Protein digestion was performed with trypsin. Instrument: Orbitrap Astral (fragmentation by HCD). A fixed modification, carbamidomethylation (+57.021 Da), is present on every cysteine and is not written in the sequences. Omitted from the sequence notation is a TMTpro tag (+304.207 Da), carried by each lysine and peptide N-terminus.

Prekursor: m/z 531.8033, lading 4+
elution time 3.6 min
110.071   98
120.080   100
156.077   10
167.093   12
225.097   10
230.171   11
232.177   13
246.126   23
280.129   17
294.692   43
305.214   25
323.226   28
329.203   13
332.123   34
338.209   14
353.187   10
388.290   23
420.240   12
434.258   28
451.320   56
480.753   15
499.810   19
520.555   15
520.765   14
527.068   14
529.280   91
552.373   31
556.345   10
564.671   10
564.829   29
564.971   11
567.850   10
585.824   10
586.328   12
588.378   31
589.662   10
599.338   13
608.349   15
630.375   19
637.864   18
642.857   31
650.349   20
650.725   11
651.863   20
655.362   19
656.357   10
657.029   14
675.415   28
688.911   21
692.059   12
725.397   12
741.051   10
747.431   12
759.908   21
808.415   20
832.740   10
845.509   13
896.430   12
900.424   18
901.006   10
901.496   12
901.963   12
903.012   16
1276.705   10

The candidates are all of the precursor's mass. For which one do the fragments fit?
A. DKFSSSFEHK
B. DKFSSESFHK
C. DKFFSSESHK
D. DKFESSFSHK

Pick D, DKFESSFSHK.

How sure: very strong
Annotation:
| m/z | ion |
|---|---|
| 110.071 | H immonium |
| 120.080 | F immonium |
| 294.692 | y2(2+) |
| 305.214 | intact tag |
| 329.203 | y3-18(2+) |
| 338.209 | y3(2+) |
| 420.240 | b1 |
| 451.320 | y1 |
| 564.829 | b4(2+) |
| 588.378 | y2 |
| 599.338 | b5-18(2+) |
| 608.349 | b5(2+) |
| 642.857 | b6-18(2+) |
| 651.863 | b6(2+) |
| 675.415 | y3 |
| 725.397 | b7(2+) |
| 759.908 | b8-18(2+) |